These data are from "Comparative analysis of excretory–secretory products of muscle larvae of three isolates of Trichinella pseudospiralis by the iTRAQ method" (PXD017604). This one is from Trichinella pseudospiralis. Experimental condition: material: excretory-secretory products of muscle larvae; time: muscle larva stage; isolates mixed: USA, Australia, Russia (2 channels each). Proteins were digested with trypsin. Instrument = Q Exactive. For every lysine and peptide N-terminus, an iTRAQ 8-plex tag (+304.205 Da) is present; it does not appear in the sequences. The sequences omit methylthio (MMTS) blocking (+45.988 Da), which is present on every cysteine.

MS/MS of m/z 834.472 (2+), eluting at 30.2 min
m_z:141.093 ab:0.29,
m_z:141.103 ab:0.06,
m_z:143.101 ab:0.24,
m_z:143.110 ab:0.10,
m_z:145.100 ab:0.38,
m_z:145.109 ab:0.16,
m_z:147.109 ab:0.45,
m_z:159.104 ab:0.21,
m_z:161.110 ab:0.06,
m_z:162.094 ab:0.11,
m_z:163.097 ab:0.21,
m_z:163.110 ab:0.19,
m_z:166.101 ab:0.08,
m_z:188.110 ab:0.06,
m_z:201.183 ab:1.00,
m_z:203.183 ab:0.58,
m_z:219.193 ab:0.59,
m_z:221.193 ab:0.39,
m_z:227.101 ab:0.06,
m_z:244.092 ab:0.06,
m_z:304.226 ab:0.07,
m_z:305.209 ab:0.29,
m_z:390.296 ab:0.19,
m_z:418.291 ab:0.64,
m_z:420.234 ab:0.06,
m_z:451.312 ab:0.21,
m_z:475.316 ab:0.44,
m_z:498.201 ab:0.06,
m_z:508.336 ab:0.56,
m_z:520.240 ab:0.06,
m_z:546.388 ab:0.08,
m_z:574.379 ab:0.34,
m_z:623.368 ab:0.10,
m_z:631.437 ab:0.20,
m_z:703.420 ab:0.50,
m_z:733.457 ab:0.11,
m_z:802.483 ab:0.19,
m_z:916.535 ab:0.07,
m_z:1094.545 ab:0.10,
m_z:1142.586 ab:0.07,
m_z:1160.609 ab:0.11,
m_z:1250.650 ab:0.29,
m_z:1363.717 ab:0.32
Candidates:
1) LGVEVNEDGK (almost certain)
Mods: only the fixed ones | Molecular formula: C58[13C]14H122N18[15N]2O24 | Theoretical neutral mass: 1666.9351 Da | Bonds covered: 9 of 9 | Stretches of unproven order: none
Peaks accounted for:
305.209,cleaved tag
390.296,a_1
418.291,b_1
451.312,y_1
475.316,b_2
508.336,y_2
546.388,a_3
574.379,b_3
623.368,y_3
703.420,b_4
802.483,b_5
916.535,b_6
1094.545,y_7
1142.586,b_8-18
1160.609,b_8
1250.650,y_9